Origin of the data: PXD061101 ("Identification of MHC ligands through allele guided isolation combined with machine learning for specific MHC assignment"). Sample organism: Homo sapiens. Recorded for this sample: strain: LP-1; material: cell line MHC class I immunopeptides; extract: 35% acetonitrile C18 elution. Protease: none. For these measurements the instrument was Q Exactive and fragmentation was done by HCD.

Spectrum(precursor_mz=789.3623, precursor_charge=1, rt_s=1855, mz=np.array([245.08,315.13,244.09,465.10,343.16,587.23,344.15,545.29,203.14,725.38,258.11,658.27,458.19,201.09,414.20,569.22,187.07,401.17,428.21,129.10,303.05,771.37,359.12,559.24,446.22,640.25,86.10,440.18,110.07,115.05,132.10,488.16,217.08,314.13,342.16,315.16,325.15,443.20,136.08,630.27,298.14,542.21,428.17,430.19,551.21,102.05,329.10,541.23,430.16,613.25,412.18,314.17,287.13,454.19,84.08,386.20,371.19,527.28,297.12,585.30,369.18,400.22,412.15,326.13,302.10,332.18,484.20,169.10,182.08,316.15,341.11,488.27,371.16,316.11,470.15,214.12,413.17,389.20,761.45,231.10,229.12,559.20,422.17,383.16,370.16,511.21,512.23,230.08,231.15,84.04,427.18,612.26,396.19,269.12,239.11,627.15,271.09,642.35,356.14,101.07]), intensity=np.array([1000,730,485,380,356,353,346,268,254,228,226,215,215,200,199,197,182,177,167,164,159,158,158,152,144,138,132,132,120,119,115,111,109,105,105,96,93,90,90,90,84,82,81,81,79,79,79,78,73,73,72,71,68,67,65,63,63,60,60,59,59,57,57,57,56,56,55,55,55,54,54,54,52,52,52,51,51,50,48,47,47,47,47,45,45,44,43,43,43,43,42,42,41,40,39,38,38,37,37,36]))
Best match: DEVGGEAL 0.99
PTMs: none; Formula: C32H52N8O15; Calculated mass: 788.3552 Da; Precursor error: -0.2 ppm; Matched intensity: 55%; Backbone bonds with an ion: 6 of 7; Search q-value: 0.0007
Identified fragments: y1 +L (132.10) | y2 +A (203.14) | y3 +E (332.18) | y4 +G (389.20) | y5 +G (446.22) | y6 +V (545.29) | b2 +DE (245.08) | b3 +V (344.15) | b4 +G (401.17) | b5 +G (458.19) | b6 +E (587.23) | b7 +A (658.27) | y3-H2O (314.17) | y4-H2O (371.19) | y5-H2O (428.21) | y6-H2O (527.28) | b4-H2O (383.16) | b5-H2O (440.18) | b6-H2O (569.22) | b7-H2O (640.25) | a2 (217.08) | a3 (316.15) | a5 (430.19) | a6 (559.24) | a7 (630.27) | int. VGG (214.12) | int. GGE (244.09) | int. GEA (258.11) | int. GGEA (315.13) | int. EVGG (343.16) | E-H2O immonium (84.04) | L/I immonium (86.10) | E immonium (102.05)